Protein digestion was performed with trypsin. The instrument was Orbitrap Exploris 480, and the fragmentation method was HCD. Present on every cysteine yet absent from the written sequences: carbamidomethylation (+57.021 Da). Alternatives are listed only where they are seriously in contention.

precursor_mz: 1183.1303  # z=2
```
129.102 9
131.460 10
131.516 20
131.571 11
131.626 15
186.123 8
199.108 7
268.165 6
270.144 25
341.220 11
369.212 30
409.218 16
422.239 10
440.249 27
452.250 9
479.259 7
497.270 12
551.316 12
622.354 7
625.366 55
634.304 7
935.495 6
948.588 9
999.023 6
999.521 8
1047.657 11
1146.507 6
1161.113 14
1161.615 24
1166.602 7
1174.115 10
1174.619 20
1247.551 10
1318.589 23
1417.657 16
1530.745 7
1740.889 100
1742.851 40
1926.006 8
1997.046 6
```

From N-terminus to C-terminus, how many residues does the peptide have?
Peptide length = 23 residues.

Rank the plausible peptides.
- TPAVAGKPLLVATTTGSEFDAYR: 0.90

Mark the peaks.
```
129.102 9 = none
131.460 10 = none
131.516 20 = none
131.571 11 = none
131.626 15 = none
186.123 8 = int. GK
199.108 7 = b2
268.165 6 = int. PAV
270.144 25 = b3
341.220 11 = a4
369.212 30 = b4
409.218 16 = y3
422.239 10 = b5-H2O
440.249 27 = b5
452.250 9 = none
479.259 7 = b6-H2O
497.270 12 = b6
551.316 12 = none
622.354 7 = none
625.366 55 = b7
634.304 7 = none
935.495 6 = none
948.588 9 = b10
999.023 6 = y19^2+
999.521 8 = y19^2+ 13C
1047.657 11 = b11
1146.507 6 = y10
1161.113 14 = none
1161.615 24 = none
1166.602 7 = none
1174.115 10 = parent-H2O^2+
1174.619 20 = parent-NH3^2+
1247.551 10 = y11
1318.589 23 = y12
1417.657 16 = y13
1530.745 7 = y14
1740.889 100 = y16
1742.851 40 = none
1926.006 8 = y18
1997.046 6 = y19
```

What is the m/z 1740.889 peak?
The peak at m/z 1740.889 is assigned to y16, which represents the last 16 residues (PLLVATTTGSEFDAYR), charge 1+.